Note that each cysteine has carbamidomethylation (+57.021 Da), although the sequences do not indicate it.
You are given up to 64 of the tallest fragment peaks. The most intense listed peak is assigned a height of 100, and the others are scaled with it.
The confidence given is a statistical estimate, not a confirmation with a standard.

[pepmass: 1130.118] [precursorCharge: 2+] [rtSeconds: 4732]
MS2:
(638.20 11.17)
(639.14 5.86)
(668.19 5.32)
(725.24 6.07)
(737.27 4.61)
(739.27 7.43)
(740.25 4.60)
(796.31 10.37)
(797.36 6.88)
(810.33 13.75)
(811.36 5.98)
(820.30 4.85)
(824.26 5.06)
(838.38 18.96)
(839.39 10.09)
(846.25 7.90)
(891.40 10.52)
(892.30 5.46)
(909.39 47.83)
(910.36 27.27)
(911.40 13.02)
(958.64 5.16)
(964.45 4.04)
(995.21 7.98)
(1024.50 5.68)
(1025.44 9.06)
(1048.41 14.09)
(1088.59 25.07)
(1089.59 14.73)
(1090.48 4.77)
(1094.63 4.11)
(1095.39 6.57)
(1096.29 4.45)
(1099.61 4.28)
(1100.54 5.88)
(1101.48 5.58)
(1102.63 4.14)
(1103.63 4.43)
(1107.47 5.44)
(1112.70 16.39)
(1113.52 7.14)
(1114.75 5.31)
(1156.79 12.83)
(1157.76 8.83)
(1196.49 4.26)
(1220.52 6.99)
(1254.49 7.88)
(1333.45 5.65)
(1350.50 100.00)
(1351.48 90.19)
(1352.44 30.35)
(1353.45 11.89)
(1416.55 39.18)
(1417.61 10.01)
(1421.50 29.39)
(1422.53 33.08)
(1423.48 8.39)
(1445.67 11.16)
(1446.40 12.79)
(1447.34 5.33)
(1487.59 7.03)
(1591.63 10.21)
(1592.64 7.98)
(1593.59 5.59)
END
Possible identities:
1. LVVGDIAGLAPGTGTLSVFTNEK 90%
Modified residues: none
Calculated mass: 2258.2158 Da
Share of listed intensity explained: 52%
Bonds covered: 9 of 22
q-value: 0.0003
Observed mass: 2258.221 Da
Peak assignments: {"638.20": "y(5)", "737.27": "y(6)", "824.26": "y(7)", "1095.39": "y(10)", "1196.49": "y(11)", "1350.50": "y(13)", "1421.50": "y(14)", "1591.63": "y(16)", "796.31": "y(16)^2+", "668.19": "b(7)", "725.24": "b(8)", "838.38": "b(9)", "909.39": "b(10)", "1333.45": "y(13)-NH3", "820.30": "b(9)-H2O", "891.40": "b(10)-H2O", "810.33": "a(9)", "639.14": "y(5) isotope", "839.39": "b(9) isotope", "892.30": "b(10)-H2O isotope", "910.36": "b(10) isotope", "1096.29": "y(10) isotope", "1351.48": "y(13) isotope", "1592.64": "y(16) isotope"}

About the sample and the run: Digested with trypsin. Fragmentation = CID. Fragment m/z values are accurate only to about 0.5.